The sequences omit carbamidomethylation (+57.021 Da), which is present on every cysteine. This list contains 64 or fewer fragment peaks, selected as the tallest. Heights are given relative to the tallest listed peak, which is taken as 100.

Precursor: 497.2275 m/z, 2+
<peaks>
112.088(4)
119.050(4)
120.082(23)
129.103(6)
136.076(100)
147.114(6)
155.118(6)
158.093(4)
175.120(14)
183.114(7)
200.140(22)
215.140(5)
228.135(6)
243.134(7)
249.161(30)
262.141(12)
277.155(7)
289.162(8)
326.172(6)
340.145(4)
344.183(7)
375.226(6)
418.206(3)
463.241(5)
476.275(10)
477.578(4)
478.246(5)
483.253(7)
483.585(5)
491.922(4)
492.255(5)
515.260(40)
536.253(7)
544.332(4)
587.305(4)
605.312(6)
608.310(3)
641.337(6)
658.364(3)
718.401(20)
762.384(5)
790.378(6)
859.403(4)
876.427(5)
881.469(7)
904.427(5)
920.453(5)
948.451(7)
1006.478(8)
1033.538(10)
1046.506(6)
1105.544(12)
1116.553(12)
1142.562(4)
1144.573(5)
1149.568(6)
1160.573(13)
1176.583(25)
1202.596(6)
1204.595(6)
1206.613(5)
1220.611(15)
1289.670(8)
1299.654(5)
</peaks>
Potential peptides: {"(pyro)-QGFYPENR": "high, 98%"}
Monoisotopic mass: 992.4352 Da; Error: +5.3 ppm; Share of listed intensity explained: 31%; Cleavages seen: 4 of 7; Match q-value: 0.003; Protein: protein-glutamate O-methyltransferase (HMPREF9195_01479, A0AA87NST8); Position in protein: 154-161; Precursor neutral mass: 992.440 Da; Order not fixed by the main ion series: Q1-Y4
Fragment assignments: 136.08 imm(Y) | 515.26 y4 | 120.08 imm(F) | 175.12 y1 | 289.16 y2 | 112.09 imm(R-17) | 158.09 y1-17 | 418.21 y3

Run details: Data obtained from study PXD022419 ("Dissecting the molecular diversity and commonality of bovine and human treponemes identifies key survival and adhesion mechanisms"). Recorded for this sample: organism: Treponema sp. T19; material: cell pellet. Protein cleavage by trypsin. Measurements were performed with Q Exactive as the instrument.